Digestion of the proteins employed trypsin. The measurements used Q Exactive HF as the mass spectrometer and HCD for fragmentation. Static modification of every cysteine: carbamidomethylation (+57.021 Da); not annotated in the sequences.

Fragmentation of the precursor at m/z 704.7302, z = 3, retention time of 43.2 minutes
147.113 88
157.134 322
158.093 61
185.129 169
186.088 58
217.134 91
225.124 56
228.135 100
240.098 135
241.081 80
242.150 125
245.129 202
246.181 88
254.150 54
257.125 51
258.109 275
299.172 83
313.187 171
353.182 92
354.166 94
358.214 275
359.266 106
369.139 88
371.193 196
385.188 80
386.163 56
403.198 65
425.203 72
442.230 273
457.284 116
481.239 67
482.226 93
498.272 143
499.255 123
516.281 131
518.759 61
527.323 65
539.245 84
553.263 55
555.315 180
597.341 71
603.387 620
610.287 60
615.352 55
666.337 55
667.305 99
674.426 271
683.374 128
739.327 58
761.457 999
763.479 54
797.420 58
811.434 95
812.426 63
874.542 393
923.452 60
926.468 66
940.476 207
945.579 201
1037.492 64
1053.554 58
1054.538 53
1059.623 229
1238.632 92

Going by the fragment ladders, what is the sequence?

The precursor, m/z 704.7302 with charge state 3+, has neutral mass 2111.169 Da.

y ions read from the C-terminal end; the starting point is water plus a proton (19.018):
y1 147.113: +128.095 = K
y2 246.181: +99.068 = V
y3 359.266: +113.085 = L/I
y5 603.387: +244.121 = a gap that may be F + P, or L/I + M (this step gives no order)
y6 674.426: +71.039 = A
y7 761.457: +87.031 = S
y8 874.542: +113.085 = L/I
y9 945.579: +71.037 = A
y10 1059.623: +114.044 = N
From the last y ion to the whole peptide (MH+): 1052.55 = an open gap

b series | from N-terminus | start H+ (1.007):
b2 185.129: +184.122 = a gap that may be A + L/I (this step gives no order)
b3 313.187: +128.058 = Q
b4 442.230: +129.043 = E
b5 555.315: +113.085 = L/I
b6 683.374: +128.059 = Q
b7 811.434: +128.060 = Q
b8 940.476: +129.042 = E
b9 1053.554: +113.078 = L/I
b11 1238.632: +185.078 = a gap that may be A + N, or G + Q (this step gives no order)

These steps get as far as [184.122]QELQQELNALSA[244.121]LVK, leaving the gaps open. Each L may be isoleucine.

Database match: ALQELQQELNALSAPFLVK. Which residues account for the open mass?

184.122 = AL (calculated 184.121)
244.121 = PF (calculated 244.121)
Calculated mass 2111.163 Da; observed 2111.169 Da.

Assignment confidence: 0.99
Explained peaks: 761.457 y7, 603.387 y5, 874.542 y8, 157.134 a2, 358.214 internal-PFL, 258.109 internal-QE, 442.230 b4, 674.426 y6, 1059.623 y10, 940.476 b8, 245.129 internal-PF, 945.579 y9, 371.193 internal-LQE, 555.315 b5, 313.187 b3, 185.129 b2, 240.098 internal-QE-H2O, 683.374 b6, 242.150 internal-LQ, 499.255 internal-QELQ, 457.284 internal-PFLV, 359.266 y3, 228.135 internal-LN, 811.434 b7, 353.182 internal-LQE-H2O, 1238.632 b11, 217.134 internal-PF-CO, 246.181 y2, 147.113 y1, 299.172 internal-LNA, 425.203 b4-NH3, 527.323 a5, 403.198 internal-SAPF, 158.093 internal-NA-CO, 923.452 b8-NH3, 186.088 internal-NA, 1053.554 b9, 257.125 internal-QQ